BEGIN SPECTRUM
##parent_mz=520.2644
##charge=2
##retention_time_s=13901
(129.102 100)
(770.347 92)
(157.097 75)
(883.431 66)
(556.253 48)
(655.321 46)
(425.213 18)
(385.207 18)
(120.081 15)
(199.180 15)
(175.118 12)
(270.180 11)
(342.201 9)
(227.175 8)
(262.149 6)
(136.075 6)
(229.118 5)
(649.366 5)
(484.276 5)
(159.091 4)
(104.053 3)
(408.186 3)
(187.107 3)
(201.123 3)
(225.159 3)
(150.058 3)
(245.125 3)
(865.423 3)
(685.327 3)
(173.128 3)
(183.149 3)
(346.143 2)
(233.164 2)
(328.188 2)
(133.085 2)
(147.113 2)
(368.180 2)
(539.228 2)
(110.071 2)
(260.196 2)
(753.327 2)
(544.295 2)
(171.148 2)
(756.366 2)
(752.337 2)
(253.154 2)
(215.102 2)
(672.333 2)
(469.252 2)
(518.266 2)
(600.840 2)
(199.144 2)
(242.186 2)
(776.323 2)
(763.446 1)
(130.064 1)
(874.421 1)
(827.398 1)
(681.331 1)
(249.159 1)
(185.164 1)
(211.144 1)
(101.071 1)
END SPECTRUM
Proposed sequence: [+43.0058]-ILDVMYSR (0.99)
Modifications: carbamylation on the N-terminus | Formula: C45H74N12O14S | Calculated monoisotopic mass: 1038.5168 Da | Precursor mass error: -2.5 ppm | Bond coverage: 7 of 7 | From protein: DNA-dependent protein kinase catalytic subunit (PRKDC, P78527) | Residues the ladder does not order: none
Fragment matches: a1 (129.102), y6 (770.347), b1 (157.097), y7 (883.431), y4 (556.253), y5 (655.321), y3 (425.213), b3 (385.207), y1 (175.118), b2 (270.180), y2 (262.149), immonium Y (136.075), LD internal (229.118), b4 (484.276), immonium M (104.053), y3-NH3 (408.186), DV-CO internal (187.107), LD-CO internal (201.123), y2-NH3 (245.125), DVM internal (346.143), LDV internal (328.188), y4-NH3 (539.228), y6-NH3 (753.327), y6-H2O (752.337), DV internal (215.102), a2 (242.186)

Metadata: The biological source of the sample is Homo sapiens. Proteolysis was carried out with trypsin. Fragmentation mode: HCD.